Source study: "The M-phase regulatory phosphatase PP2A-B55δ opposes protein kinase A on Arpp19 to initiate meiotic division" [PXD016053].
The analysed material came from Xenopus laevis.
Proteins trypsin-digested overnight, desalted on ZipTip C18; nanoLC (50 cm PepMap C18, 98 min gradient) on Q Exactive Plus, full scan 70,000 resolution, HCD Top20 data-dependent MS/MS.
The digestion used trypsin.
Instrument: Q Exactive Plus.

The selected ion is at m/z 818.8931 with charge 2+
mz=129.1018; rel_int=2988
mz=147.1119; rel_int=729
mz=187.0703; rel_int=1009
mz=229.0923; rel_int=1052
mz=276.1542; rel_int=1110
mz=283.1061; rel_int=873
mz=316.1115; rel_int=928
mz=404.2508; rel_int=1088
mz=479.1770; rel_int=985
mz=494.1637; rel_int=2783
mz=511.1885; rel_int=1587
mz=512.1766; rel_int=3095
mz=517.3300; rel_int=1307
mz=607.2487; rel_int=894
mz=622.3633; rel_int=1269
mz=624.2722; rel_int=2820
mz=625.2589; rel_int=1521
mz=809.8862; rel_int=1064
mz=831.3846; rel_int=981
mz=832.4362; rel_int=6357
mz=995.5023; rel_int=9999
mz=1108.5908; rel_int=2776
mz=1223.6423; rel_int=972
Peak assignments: [(147.1119, "y1"), (276.1542, "y2"), (404.2508, "y3"), (517.3300, "y4"), (832.4362, "y7"), (995.5023, "y8"), (1108.5908, "y9"), (187.0703, "b2"), (129.1018, "y1-H2O"), (283.1061, "b4-H2O"), (511.1885, "b6-H2O"), (512.1766, "b6-NH3"), (624.2722, "b7-H2O"), (625.2589, "b7-NH3"), (809.8862, "p-H2O 2+"), (229.0923, "int NN"), (316.1115, "int GEE"), (479.1770, "int YGEE")]
Suggested sequence: EGGGNNLYGEELKEK (near certain)
Modifications: none
Formula: C69H109N19O27
Calculated mass: 1635.7740 Da
Bonds covered: 8 of 14
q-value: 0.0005
Precursor neutral mass: 1635.772 Da
Residues the ladder does not order: E1-G2, G3-N6, G9-E11